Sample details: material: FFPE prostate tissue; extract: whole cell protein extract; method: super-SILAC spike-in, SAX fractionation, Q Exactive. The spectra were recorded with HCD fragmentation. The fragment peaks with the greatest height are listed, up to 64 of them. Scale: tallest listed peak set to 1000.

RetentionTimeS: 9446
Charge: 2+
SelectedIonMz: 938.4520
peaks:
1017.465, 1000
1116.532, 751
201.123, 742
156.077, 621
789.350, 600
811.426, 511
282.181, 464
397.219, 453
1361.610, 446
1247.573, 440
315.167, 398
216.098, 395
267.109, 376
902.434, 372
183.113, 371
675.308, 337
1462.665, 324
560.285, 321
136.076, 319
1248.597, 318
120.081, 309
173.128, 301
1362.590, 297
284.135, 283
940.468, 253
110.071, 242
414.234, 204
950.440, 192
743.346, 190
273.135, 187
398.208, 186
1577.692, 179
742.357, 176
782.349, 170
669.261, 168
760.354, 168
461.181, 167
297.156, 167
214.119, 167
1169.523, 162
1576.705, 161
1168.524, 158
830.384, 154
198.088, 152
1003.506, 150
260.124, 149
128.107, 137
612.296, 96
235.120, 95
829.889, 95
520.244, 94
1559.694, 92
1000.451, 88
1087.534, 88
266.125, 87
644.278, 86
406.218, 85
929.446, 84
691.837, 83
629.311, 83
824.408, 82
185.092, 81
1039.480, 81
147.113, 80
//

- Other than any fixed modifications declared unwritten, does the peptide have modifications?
  Modifications to report: none.

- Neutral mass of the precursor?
  1874.889 Da [(m/z − 1.00728) × 2].

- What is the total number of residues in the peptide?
  Its length is 16 residues.

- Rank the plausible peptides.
  1. VTVNTNMVDLNDYLQH: 99%

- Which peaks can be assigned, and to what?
  156.077,y1
284.135,y2
397.219,y3
560.285,y4
675.308,y5
789.350,y6
902.434,y7
1017.465,y8
1116.532,y9
1247.573,y10
1361.610,y11
1462.665,y12
1576.705,y13
201.123,b2
414.234,b4
1087.534,b10
266.125,y2-H2O
267.109,y2-NH3
1559.694,y13-NH3
183.113,b2-H2O
282.181,b3-H2O
612.296,b6-NH3
742.357,b7-H2O
743.346,b7-NH3
173.128,a2
929.446,precursor-H2O^2
198.088,internal-NT-H2O
214.119,internal-VN
216.098,internal-NT
297.156,internal-TVN-H2O
315.167,internal-TVN
461.181,internal-NTNM
110.071,immonium H
136.076,immonium Y